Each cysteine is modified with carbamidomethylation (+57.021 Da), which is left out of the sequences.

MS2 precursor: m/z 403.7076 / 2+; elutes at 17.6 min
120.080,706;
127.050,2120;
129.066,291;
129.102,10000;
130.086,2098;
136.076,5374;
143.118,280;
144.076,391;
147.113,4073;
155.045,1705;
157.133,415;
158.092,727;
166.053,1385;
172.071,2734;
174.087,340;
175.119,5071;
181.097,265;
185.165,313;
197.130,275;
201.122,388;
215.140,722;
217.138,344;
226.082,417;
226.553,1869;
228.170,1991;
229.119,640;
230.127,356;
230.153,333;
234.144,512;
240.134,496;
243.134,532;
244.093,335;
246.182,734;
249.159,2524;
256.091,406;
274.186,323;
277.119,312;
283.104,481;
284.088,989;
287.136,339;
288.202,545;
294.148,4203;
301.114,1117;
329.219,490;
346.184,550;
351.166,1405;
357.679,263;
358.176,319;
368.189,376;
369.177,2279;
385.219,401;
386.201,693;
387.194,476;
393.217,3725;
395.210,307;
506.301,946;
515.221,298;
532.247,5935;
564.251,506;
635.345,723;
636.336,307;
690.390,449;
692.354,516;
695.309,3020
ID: GNEIVKM[Oxidation]
Posterior probability: 99%
PTMs: oxidation on M7; Formula: C33H59N9O12S; Share of listed intensity explained: 23%; Peptide ends: one end was not made by the enzyme; Order not shown by the fragments: G1-N2
Peak identities:
120.080,706 = ?;
127.050,2120 = ?;
129.066,291 = ?;
129.102,10000 = ?;
130.086,2098 = ?;
136.076,5374 = ?;
143.118,280 = ?;
144.076,391 = a(2);
147.113,4073 = ?;
155.045,1705 = b(2)-NH3;
157.133,415 = ?;
158.092,727 = ?;
166.053,1385 = y(1);
172.071,2734 = b(2);
174.087,340 = ?;
175.119,5071 = ?;
181.097,265 = ?;
185.165,313 = ?;
197.130,275 = ?;
201.122,388 = ?;
215.140,722 = ?;
217.138,344 = ?;
226.082,417 = ?;
226.553,1869 = ?;
228.170,1991 = ?;
229.119,640 = ?;
230.127,356 = ?;
230.153,333 = ?;
234.144,512 = ?;
240.134,496 = ?;
243.134,532 = ?;
244.093,335 = ?;
246.182,734 = ?;
249.159,2524 = ?;
256.091,406 = ?;
274.186,323 = ?;
277.119,312 = y(2)-NH3;
283.104,481 = b(3)-H2O;
284.088,989 = b(3)-NH3;
287.136,339 = ?;
288.202,545 = ?;
294.148,4203 = y(2);
301.114,1117 = b(3);
329.219,490 = y(3)-CH4SO;
346.184,550 = ?;
351.166,1405 = ?;
357.679,263 = ?;
358.176,319 = ?;
368.189,376 = ?;
369.177,2279 = ?;
385.219,401 = ?;
386.201,693 = ?;
387.194,476 = ?;
393.217,3725 = y(3);
395.210,307 = ?;
506.301,946 = y(4);
515.221,298 = ?;
532.247,5935 = ?;
564.251,506 = ?;
635.345,723 = y(5);
636.336,307 = ?;
690.390,449 = ?;
692.354,516 = ?;
695.309,3020 = ?

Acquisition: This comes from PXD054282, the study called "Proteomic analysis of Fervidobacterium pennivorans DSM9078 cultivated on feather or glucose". In terms of species, the sample is from Fervidobacterium pennivorans DSM 9078. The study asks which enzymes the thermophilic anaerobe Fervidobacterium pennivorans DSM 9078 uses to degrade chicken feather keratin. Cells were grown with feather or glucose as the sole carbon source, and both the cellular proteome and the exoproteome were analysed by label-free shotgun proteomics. Sample conditions: strain: DSM 9078; genome: CP003260. Digest: trypsin. Instrument | Orbitrap Exploris 480.